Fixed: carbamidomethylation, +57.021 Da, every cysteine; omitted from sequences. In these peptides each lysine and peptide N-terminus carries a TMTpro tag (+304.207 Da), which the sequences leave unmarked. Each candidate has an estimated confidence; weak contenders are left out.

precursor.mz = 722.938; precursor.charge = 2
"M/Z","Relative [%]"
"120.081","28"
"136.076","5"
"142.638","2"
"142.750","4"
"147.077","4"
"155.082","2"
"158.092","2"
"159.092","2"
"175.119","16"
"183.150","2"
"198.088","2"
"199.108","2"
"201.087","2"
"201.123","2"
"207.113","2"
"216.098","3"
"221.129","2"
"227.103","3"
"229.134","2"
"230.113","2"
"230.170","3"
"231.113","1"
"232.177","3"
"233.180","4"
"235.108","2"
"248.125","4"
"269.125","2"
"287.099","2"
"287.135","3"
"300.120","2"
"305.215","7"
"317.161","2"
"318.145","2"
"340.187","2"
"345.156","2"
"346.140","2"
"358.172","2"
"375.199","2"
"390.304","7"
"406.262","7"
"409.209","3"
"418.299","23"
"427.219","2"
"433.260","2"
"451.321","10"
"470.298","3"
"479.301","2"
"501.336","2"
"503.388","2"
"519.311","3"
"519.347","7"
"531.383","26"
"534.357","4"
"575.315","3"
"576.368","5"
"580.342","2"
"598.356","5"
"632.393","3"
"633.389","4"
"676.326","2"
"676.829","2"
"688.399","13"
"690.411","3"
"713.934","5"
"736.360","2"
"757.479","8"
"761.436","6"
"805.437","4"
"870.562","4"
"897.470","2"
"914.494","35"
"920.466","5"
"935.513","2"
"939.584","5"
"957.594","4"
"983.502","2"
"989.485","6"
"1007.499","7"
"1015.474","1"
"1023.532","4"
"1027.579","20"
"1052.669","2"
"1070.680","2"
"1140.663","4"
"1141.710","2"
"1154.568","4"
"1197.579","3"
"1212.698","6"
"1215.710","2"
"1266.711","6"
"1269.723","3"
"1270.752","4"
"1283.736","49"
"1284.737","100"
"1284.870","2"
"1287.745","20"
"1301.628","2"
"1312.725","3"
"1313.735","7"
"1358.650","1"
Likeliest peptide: LLPELSLAER
Match confidence: confident
Mods: only the fixed ones | Elemental formula: C59[13C]7H114N14[15N]2O19 | Matched intensity: 32% | Bonds covered: 8 of 9 | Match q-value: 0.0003 | Source protein: Leucine-rich PPR motif-containing protein, mitochondrial (Lrpprc, Q6PB66) | Organism: Mus musculus | Neutral mass: 1443.861 Da | Residues whose order the peaks leave open: P3-E4
Interpreted peaks:
m/z 158.092: y1-NH3
m/z 175.119: y1
m/z 287.135: y2-NH3
m/z 305.215: intact tag
m/z 340.187: int. LPE
m/z 358.172: y3-NH3
m/z 375.199: y3
m/z 390.304: a1
m/z 418.299: b1
m/z 427.219: int. PELS
m/z 503.388: a2
m/z 531.383: b2
m/z 575.315: y5
m/z 688.399: y6
m/z 713.934: parent-H2O^2
m/z 757.479: b4
m/z 870.562: b5
m/z 897.470: y8-NH3
m/z 914.494: y8
m/z 939.584: b6-H2O
m/z 957.594: b6
m/z 1027.579: y9
m/z 1052.669: b7-H2O
m/z 1070.680: b7
m/z 1141.710: b8
m/z 1270.752: b9

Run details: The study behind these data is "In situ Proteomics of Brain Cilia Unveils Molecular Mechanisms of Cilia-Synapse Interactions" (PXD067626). The sample was prepared from Mus musculus. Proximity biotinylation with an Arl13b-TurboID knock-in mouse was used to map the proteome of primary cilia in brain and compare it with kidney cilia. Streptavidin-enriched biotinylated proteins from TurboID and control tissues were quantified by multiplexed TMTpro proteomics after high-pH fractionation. Sample details: extract: streptavidin-enriched biotinylated proteins; fraction: fraction 6. Protease: trypsin. Fragment ions were generated by HCD.